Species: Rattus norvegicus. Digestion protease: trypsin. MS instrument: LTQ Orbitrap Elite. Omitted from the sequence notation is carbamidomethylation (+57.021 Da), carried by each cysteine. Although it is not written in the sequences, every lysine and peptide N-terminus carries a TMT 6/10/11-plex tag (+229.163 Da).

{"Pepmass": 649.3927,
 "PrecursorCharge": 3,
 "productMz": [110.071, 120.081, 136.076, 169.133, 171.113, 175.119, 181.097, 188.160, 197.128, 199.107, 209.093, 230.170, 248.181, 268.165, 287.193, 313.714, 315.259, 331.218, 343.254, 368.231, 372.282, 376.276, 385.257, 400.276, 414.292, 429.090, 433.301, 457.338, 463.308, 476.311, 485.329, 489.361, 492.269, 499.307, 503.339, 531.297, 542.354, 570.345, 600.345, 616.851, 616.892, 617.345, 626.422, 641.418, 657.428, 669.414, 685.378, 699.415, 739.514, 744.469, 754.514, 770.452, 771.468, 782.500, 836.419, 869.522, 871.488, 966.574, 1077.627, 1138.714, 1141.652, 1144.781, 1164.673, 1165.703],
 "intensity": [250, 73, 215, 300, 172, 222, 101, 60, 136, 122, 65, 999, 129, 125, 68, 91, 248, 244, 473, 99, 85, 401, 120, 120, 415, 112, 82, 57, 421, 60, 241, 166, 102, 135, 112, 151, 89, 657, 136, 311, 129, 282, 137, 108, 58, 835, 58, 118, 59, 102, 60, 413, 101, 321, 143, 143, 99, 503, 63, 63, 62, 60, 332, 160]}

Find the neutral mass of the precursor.
1945.156 Da, from (m/z − 1.00728) × 3.

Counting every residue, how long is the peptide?
It contains 17 residues.

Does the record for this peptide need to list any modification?
The answer is no.

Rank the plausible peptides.
- TPAAVLPTPVAVSQPIR: near certain, 99%

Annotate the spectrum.
175.119  y1
230.170  cleaved tag
268.165  PVA internal
331.218  b1
368.231  y3-NH3
385.257  y3
400.276  a2
499.307  b3
542.354  a4
570.345  b4
600.345  y5
641.418  a5
669.414  b5
699.415  y6
770.452  y7
782.500  b6
869.522  y8
966.574  y9
1164.673  y11

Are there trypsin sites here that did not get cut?
No.

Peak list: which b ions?
b1, b3, b4, b5 and b6.